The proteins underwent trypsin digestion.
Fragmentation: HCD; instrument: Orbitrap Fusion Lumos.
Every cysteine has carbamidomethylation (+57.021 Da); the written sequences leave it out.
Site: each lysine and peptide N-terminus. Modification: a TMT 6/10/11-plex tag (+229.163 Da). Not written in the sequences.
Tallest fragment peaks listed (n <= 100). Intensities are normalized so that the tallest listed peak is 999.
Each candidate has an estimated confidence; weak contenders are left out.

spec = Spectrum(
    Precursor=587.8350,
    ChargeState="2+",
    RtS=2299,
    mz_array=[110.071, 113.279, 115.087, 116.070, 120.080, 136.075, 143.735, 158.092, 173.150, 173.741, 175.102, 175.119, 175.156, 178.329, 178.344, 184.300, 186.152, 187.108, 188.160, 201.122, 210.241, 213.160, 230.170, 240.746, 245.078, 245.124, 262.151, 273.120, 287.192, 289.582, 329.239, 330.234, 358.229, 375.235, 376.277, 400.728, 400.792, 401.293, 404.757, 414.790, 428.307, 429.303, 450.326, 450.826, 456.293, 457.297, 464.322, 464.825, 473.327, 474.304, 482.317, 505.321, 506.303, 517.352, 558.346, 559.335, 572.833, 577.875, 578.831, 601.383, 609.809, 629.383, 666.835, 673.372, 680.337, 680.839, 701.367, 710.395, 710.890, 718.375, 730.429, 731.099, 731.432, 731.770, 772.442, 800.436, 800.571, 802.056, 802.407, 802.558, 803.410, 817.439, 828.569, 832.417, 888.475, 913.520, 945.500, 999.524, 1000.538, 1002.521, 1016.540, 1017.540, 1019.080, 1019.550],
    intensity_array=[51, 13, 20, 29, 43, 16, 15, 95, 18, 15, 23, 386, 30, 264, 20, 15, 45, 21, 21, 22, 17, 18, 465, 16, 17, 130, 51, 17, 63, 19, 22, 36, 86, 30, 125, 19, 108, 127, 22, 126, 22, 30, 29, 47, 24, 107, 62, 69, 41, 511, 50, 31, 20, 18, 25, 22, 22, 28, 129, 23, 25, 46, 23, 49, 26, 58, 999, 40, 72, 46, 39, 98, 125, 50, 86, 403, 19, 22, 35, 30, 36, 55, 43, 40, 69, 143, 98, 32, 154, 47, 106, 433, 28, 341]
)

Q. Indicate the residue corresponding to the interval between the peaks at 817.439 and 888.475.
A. The difference is 71.036, which corresponds to alanine (A), residue mass 71.037.

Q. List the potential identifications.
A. GAVEDVISR
Match probability: 0.99

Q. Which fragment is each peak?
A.
- 158.092: y1-NH3
- 175.119: y1
- 201.122: int. IS
- 213.160: int. VI
- 230.170: whole tag
- 245.078: int. ED
- 245.124: y2-NH3
- 262.151: y2
- 287.192: b1
- 330.234: a2
- 358.229: b2
- 375.235: y3
- 429.303: a3
- 456.293: y4-H2O
- 457.297: b3
- 474.304: y4
- 578.831: precursor-H2O 2+
- 673.372: a5
- 701.367: b5
- 718.375: y6
- 772.442: a6
- 800.436: b6
- 817.439: y7
- 888.475: y8
- 913.520: b7

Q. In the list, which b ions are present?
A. b1, b2, b3, b5, b6 and b7.

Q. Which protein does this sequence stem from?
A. NF-kappa-B-repressing factor (NKRF, O15226), residues 525 to 533.